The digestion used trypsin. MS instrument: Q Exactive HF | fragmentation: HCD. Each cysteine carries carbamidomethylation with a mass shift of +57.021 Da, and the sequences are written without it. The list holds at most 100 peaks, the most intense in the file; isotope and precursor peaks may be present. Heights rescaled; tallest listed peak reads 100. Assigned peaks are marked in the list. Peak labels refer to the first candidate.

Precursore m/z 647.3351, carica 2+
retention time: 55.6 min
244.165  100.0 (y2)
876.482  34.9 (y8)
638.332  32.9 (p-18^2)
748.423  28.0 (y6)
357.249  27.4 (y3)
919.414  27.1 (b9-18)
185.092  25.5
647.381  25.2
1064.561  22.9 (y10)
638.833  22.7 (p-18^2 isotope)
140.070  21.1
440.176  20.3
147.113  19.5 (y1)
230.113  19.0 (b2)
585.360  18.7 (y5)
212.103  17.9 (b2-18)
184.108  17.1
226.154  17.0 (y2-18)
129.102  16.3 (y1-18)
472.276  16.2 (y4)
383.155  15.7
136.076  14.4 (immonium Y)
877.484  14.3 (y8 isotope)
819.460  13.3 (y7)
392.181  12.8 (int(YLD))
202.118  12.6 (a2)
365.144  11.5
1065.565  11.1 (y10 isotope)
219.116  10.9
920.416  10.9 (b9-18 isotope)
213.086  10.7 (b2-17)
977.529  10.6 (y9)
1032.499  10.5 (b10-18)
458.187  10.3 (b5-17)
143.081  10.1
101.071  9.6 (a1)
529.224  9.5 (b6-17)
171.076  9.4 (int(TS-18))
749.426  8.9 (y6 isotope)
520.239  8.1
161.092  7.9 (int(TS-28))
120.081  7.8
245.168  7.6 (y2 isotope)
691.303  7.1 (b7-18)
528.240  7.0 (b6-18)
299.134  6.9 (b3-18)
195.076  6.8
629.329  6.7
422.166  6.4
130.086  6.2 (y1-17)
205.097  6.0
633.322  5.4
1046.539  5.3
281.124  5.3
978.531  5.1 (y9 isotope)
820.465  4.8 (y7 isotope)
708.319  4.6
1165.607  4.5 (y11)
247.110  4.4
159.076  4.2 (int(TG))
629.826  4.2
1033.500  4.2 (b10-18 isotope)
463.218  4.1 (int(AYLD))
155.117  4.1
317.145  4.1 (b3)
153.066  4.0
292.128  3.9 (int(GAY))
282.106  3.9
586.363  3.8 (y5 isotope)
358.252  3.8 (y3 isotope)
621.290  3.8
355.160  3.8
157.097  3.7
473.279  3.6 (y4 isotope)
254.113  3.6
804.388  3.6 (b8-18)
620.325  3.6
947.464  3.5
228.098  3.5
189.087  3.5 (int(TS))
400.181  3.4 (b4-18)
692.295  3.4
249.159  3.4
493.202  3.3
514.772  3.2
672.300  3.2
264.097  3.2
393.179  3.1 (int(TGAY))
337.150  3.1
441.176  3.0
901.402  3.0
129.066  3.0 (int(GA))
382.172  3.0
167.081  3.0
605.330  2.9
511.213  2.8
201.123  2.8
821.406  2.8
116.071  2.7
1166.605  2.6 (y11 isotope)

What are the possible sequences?
#1 QTSTGAYLDLPK | confident

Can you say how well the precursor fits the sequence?
Calc. m/z 647.3379, error -4.3 ppm.

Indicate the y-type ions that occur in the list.
y1, y2, y3, y4, y5, y6, y7, y8, y9, y10 and y11.

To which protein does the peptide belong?
Uncharacterized protein (PBR_1007, D8DXF7), residues 76 to 87.

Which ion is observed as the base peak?
The peak at m/z 244.165 comes from y2, that is, the last 2 residues (PK), charge 1+.